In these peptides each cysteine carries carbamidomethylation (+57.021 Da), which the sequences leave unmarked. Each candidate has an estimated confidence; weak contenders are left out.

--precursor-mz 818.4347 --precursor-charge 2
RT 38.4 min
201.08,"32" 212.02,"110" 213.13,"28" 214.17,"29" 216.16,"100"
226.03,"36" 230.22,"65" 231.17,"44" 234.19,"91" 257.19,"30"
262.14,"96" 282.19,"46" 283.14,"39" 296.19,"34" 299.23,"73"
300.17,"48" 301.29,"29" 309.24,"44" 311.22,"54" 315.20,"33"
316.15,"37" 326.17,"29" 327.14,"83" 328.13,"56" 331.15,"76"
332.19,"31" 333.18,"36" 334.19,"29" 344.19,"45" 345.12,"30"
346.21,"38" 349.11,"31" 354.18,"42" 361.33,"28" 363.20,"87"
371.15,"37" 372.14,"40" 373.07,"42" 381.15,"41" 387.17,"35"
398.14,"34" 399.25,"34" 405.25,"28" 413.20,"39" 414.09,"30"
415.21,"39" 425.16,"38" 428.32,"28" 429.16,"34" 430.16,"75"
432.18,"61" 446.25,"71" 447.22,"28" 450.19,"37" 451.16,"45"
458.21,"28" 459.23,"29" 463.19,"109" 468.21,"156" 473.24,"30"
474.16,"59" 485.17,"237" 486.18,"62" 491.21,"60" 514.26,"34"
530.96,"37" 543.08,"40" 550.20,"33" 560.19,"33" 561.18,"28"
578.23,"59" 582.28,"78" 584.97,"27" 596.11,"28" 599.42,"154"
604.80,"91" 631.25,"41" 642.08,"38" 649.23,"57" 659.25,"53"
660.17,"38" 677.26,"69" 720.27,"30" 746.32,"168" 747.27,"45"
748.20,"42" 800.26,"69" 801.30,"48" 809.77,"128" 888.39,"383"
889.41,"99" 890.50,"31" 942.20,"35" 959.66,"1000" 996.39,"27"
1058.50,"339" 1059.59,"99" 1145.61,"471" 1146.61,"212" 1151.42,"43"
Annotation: {"y9": 959.66, "y11": 1145.61, "y8": 888.39, "y10": 1058.50, "y4": 485.17, "y11 13C": 1146.61, "y6": 746.32, "y4-NH3": 468.21, "y5": 599.42, "b2-H2O": 212.02, "a4": 463.19, "y8 13C": 889.41, "y10 13C": 1059.59, "b3-NH3": 327.14, "y5-NH3": 582.28, "b6": 677.26, "b2": 230.22, "y4 13C": 486.18, "b4": 491.21, "b4-NH3": 474.16, "b5": 578.23, "a6": 649.23, "b6-H2O": 659.25, "b3": 344.19, "y6 13C": 747.27, "b11": 1151.42, "a3": 316.15, "y3-NH3": 371.15, "a5": 550.20, "b5-H2O": 560.19, "b4-H2O": 473.24, "b3-H2O": 326.17}
Best match: KTNFSVAAAFNPNVR
Confidence: 99%
Modified residues: none
Molecular formula: C73H114N22O21
Precursor error: +1.2 ppm
Bond coverage: 9 of 14
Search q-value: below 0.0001
Source protein: Bifunctional homocysteine S-methyltransferase/5,10-methylenetetrahydrofolate reductase (yitJ, O06745)
Position in protein: 456-470
Precursor neutral mass: 1634.855 Da

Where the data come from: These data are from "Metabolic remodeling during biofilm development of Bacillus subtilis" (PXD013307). The sample is from Bacillus subtilis subsp. subtilis NCIB 3610 = ATCC 6051 = DSM 10. The protease here was trypsin. The fragmentation method was HCD. Fragments were measured at unit resolution, so match them within 0.5 m/z.